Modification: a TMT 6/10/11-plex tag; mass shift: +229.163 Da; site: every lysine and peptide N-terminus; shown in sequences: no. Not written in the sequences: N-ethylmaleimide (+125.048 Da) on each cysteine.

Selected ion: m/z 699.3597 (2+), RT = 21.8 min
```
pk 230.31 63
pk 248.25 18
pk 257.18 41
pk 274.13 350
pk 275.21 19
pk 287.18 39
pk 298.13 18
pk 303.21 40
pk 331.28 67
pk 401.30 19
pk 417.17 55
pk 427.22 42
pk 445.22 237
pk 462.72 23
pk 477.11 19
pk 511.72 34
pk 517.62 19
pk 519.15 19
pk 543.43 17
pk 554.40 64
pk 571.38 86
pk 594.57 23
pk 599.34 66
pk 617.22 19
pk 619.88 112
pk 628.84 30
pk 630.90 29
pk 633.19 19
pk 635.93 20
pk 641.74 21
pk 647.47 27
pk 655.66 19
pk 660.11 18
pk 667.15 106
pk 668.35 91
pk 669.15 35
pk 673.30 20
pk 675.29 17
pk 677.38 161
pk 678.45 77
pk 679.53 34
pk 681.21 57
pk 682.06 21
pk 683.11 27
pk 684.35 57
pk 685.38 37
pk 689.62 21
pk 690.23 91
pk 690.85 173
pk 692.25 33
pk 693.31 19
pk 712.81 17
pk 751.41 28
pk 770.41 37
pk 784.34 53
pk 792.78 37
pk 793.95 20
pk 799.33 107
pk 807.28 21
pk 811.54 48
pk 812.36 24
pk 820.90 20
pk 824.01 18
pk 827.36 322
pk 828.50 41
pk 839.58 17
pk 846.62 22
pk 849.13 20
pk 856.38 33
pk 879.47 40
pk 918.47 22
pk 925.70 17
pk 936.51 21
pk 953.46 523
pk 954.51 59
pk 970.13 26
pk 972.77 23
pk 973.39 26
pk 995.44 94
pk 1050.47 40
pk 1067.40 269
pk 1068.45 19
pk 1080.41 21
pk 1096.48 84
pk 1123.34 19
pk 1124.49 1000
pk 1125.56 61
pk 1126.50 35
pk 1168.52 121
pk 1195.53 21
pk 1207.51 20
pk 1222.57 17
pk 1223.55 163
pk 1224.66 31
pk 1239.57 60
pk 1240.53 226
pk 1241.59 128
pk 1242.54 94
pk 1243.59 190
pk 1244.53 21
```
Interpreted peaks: y2-17 257.18; y2 274.13; a1 303.21; b1 331.28; a2 417.17; b2-18 427.22; b2 445.22; y5 571.38; b4 599.34; parent-18^2+ 690.23; y6 799.33; b5 827.36; b5 13C 828.50; y7 856.38; y8 953.46; y8 13C 954.51; b7 995.44; y9-17 1050.47; y9 1067.40; y9 13C 1068.45; a8 1096.48; b8 1124.49; b8 13C 1125.56; a9 1195.53; b9 1223.55; b9 13C 1224.66
Suggested sequence: TNPGCPAEVR (confidence 99%)
Modifications: only the fixed ones | Formula: C56[13C]4H97N16[15N]O19S | Calculated mass: 1396.6972 Da | Mass error: +5.5 ppm | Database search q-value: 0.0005 | From protein: RNA polymerase-associated protein CTR9 homolog (Ctr9, Q62018) | Position in protein: 192-201

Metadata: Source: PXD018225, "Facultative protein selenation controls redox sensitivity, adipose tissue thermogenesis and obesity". In terms of species, the sample is from Mus musculus. Digestion enzyme: trypsin. The spectra come from LTQ Orbitrap Velos, and fragmentation was by CID. Fragment m/z values are accurate only to about 0.5.